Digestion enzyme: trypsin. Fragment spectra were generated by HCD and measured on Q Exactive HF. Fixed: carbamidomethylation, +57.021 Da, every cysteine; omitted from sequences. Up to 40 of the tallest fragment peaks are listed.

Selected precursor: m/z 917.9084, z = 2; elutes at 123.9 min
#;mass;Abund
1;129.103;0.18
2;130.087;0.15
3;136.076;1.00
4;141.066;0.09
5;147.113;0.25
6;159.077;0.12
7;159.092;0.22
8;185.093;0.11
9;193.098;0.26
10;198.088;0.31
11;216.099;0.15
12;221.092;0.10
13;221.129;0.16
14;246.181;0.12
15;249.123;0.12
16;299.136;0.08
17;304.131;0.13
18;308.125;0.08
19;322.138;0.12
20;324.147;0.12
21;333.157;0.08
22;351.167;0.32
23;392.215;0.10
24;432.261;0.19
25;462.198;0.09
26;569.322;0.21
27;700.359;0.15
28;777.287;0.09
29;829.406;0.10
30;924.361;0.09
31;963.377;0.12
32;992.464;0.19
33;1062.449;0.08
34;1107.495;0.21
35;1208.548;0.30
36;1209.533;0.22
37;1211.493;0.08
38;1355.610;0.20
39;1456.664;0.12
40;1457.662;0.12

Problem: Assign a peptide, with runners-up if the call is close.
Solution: ASGYTFTDYEMHWVK (confidence 0.99)

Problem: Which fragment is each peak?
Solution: 147.113 -> y1, 246.181 -> y2, 432.261 -> y3, 569.322 -> y4, 700.359 -> y5, 829.406 -> y6, 992.464 -> y7, 1107.495 -> y8, 1208.548 -> y9, 1355.610 -> y10, 1456.664 -> y11, 159.077 -> b2, 216.099 -> b3, 129.103 -> y1-H2O, 130.087 -> y1-NH3, 141.066 -> b2-H2O, 198.088 -> b3-H2O, 462.198 -> b5-H2O, 193.098 -> GY-CO internal, 221.092 -> GY internal, 221.129 -> TF-CO internal, 249.123 -> TF internal, 304.131 -> GYT-H2O internal, 308.125 -> SGY internal, 322.138 -> GYT internal, 324.147 -> HW internal, 136.076 -> Imm-Y, 159.092 -> Imm-W, 1457.662 -> y11 isotope

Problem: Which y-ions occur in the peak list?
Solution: y1, y2, y3, y4, y5, y6, y7, y8, y9, y10 and y11.

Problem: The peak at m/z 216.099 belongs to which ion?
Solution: mz=216.099; ion=b3; description=the first 3 residues (ASG), charge 1+

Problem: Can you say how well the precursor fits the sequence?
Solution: Calculation gives m/z 917.9089, hence an error of -0.5 ppm.

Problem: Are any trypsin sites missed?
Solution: None were missed.